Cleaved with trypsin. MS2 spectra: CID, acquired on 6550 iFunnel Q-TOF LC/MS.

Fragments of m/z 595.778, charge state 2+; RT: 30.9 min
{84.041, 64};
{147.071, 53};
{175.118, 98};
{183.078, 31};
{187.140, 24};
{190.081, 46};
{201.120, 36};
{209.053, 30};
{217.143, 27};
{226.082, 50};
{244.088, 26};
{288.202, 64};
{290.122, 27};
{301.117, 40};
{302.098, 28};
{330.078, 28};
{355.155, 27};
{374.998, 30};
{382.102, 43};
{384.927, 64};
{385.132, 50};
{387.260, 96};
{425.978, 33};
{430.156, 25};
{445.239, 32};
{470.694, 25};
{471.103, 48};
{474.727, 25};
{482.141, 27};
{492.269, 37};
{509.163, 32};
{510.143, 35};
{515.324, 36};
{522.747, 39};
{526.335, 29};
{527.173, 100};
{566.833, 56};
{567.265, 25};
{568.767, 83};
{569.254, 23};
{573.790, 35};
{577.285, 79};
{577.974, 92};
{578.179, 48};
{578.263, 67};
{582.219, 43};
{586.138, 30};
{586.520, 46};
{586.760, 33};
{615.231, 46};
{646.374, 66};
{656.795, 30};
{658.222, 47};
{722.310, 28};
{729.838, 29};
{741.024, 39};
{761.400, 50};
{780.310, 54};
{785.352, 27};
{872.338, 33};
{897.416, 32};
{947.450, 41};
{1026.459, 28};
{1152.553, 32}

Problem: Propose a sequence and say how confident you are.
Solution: ENGEDMQVLR (99%)

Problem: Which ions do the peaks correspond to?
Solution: {"175.118": "y1", "288.202": "y2", "515.324": "y4", "646.374": "y5", "761.400": "y6", "947.450": "y8", "301.117": "b3", "430.156": "b4", "522.747": "y9-NH3++", "226.082": "b2-H2O", "527.173": "b5-H2O", "658.222": "b6-H2O", "302.098": "internal GED"}

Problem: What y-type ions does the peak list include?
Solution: y1, y2, y4, y5, y6 and y8.

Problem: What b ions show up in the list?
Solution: b3 and b4.

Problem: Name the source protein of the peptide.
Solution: procollagen-proline 4-dioxygenase (L484_011286, W9SGN4, Morus notabilis), residues 121 to 130.